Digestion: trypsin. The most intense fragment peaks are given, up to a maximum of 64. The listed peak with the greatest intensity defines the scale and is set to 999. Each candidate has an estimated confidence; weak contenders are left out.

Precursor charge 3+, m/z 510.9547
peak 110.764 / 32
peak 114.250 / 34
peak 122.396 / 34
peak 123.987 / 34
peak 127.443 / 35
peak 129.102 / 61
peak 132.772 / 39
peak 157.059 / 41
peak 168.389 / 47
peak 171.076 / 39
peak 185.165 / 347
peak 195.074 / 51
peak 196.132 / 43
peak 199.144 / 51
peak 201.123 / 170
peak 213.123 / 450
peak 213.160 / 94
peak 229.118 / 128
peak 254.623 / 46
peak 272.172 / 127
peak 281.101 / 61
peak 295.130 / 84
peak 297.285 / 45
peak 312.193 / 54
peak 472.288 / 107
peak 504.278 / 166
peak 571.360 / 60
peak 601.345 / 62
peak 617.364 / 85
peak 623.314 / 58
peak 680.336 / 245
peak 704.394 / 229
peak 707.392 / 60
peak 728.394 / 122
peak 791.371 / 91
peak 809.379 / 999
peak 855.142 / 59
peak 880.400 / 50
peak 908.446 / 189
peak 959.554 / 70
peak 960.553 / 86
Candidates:
#1 VETNKGVVSLSGNVK - almost certain, 99%
Formula: C65H115N19O23; Mass error: +0.6 ppm; Bonds covered: 7 of 14; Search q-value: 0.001; Order not fixed by the main ion series: V1-E2, N4-K5, G6-V7, S11-K15
Explained peaks: 704.394 [y7]; 201.123 [a2]; 504.278 [y5]; 229.118 [b2]; 728.394 [b7]; 617.364 [y6]; 959.554 [y10]; 601.345 [y12++]; 129.102 [y1-H2O]; 707.392 [y14-H2O++]